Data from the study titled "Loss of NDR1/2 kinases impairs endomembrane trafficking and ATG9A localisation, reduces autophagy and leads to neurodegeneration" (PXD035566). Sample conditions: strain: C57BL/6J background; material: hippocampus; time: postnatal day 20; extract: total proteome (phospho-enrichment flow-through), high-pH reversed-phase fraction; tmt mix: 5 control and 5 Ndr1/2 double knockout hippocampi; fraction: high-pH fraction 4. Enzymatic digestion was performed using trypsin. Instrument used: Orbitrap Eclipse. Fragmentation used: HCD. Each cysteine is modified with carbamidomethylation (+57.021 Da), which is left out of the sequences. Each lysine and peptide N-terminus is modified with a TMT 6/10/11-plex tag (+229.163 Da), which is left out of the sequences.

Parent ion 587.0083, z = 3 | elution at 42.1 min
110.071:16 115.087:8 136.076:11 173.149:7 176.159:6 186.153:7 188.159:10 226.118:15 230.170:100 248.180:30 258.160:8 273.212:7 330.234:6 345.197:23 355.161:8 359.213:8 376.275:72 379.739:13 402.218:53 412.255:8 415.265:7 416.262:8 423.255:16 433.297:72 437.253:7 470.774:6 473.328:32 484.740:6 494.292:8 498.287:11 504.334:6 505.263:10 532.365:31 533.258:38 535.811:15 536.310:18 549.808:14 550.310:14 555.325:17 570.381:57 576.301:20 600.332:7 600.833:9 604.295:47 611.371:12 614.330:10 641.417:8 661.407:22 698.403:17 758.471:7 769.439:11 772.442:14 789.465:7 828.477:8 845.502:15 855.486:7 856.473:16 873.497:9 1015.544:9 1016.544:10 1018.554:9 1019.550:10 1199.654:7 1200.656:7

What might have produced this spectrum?
  ERLSASPQEVGK, 0.90
  M[Oxidation]GRVSPPQERK, 0.05
Another sequence also explains some of the peaks.

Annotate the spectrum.
230.170 cleaved tag
258.160 b2^2
355.161 int PQE
359.213 b1
376.275 y1
433.297 y2
437.253 b6^2
498.287 b2-NH3
532.365 y3
549.808 b8^2
550.310 b8^2+i
611.371 b3-NH3
614.330 b9^2
661.407 y4
698.403 b4-NH3
769.439 b5-NH3
772.442 y5-NH3
789.465 y5
845.502 a6
855.486 b6-H2O
856.473 b6-NH3
873.497 b6